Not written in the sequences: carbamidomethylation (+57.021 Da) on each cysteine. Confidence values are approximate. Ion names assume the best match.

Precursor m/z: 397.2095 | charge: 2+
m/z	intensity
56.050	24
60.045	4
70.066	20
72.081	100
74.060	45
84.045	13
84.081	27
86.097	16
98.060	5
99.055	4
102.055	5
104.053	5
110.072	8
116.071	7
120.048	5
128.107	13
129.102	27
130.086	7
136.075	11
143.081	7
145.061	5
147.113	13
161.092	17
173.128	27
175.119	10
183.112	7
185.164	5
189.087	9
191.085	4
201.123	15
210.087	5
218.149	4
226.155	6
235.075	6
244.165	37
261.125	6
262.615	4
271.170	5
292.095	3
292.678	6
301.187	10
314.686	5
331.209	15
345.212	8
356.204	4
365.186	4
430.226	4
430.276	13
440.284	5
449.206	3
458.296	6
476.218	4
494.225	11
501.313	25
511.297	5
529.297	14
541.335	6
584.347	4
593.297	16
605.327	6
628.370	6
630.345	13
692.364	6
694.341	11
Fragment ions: 147.113 y1 +K; 244.165 y2 +P; 345.212 y3 +T; 458.296 y4 +L; 605.327 y5 +M(ox); 692.364 y6 +S; 189.087 b2 +TS; 449.206 b4 +M(ox)L; 129.102 y1-18; 130.086 y1-17; 226.155 y2-18; 440.284 y4-18; 541.335 y5-64; 628.370 y6-64; 74.060 a1; 161.092 a2; 60.045 imm(S); 70.066 imm(P); 84.081 imm(K-17); 86.097 imm(L/I); 104.053 imm(M)
Proposed sequence: TSM(ox)LTPK (0.99)
Molecular formula: C33H60N8O12S | Calculated mass: 792.4051 Da | Explained intensity: 37% | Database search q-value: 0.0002 | Protein: Vacuolar protein sorting-associated protein 35 (MEDL_10912, A0A8S3QNE7) | Location: 57-63 | Protein's organism: Mytilus edulis | Neutral mass: 792.404 Da | Residues whose order the peaks leave open: none

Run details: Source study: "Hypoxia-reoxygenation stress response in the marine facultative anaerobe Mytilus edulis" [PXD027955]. Species: Mytilus edulis. Sample conditions: material: digestive gland mitochondria; extract: phosphoprotein enrichment; treatment: normoxic control. The proteins were cleaved with trypsin. Data were collected on Q Exactive.